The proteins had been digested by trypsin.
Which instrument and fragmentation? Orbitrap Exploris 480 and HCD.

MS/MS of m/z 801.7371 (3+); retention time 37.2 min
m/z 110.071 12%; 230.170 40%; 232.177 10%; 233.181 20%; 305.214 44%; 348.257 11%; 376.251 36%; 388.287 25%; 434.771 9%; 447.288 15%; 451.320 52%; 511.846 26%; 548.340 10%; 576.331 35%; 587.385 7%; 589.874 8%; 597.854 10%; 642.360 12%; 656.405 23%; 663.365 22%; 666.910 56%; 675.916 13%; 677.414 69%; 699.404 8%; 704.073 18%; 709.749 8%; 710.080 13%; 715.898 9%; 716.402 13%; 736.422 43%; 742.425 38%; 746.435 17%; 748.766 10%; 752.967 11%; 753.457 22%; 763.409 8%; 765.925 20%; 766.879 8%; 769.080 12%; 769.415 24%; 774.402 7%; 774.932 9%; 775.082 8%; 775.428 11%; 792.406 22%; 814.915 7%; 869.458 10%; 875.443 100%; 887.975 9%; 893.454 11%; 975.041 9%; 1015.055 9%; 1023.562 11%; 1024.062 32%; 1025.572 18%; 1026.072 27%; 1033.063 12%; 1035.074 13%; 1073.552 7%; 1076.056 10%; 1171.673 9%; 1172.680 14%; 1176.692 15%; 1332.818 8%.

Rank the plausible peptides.
(+304.21)-AAESET(+79.97)PGK(+304.21)S(+79.97)PEK(+304.21) - very strong

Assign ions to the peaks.
305.214 is intact tag, 348.257 is a(1), 376.251 is b(1), 447.288 is b(2), 451.320 is y(1), 548.340 is a(3), 576.331 is b(3), 587.385 is int. PGK(+304.21), 589.874 is y(5)-H3PO4++, 663.365 is b(4), 666.910 is y(7)-H3PO4++, 677.414 is y(3), 715.898 is y(7)++, 716.402 is y(7)++ isotope, 746.435 is y(4)-H3PO4, 769.080 is parent-H3PO4+++, 769.415 is parent-H3PO4+++ isotope, 774.402 is b(5)-H2O, 792.406 is b(5), 814.915 is b(10)-H3PO4++, 875.443 is b(6)-H3PO4, 1332.818 is y(7)-H3PO4

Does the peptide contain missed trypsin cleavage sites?
Yes: after K9 (1 in all).

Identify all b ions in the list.
b1, b2, b3, b4 and b5.

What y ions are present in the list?
y1, y3 and y7.

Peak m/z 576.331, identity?
What appears at m/z 576.331 is b(3), namely the first 3 residues (AAE), charge 1+.